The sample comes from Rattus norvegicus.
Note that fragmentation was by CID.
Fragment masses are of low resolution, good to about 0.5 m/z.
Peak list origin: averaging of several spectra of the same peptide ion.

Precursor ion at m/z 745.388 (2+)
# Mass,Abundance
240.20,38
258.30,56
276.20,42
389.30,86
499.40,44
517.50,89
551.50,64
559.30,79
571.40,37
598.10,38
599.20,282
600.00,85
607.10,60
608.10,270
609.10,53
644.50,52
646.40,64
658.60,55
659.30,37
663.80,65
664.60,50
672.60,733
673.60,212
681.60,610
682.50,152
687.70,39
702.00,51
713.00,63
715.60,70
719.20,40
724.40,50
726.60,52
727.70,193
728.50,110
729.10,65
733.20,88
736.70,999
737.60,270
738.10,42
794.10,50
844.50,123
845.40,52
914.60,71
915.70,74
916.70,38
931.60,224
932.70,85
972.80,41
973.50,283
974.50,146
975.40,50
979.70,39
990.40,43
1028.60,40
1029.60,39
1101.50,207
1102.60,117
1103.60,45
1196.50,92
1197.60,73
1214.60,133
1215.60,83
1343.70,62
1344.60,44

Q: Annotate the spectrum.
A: 276.20 is y2; 389.30 is y3; 517.50 is y4; 646.40 is y5; 931.60 is y7; 644.50 is y10^2; 559.30 is b5; 844.50 is b7; 973.50 is b8; 1101.50 is b9; 1214.60 is b10; 608.10 is b10^2; 1343.70 is b11; 672.60 is b11^2; 499.40 is y4-18; 914.60 is y7-17; 1028.60 is y8-18; 736.70 is p-18^2; 845.40 is b7 isotope; 932.70 is y7 isotope; 974.50 is b8 isotope; 1102.60 is b9 isotope; 1215.60 is b10 isotope; 1344.60 is b11 isotope

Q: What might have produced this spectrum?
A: MALQDREEKLEK (confidence 99%)

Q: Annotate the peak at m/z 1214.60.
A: It is b10 at m/z 1214.60: the first 10 residues (MALQDREEKL), charge 1+.

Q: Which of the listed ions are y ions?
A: y2, y3, y4, y5, y7 and y10.

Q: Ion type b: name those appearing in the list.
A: b5, b7, b8, b9, b10 and b11.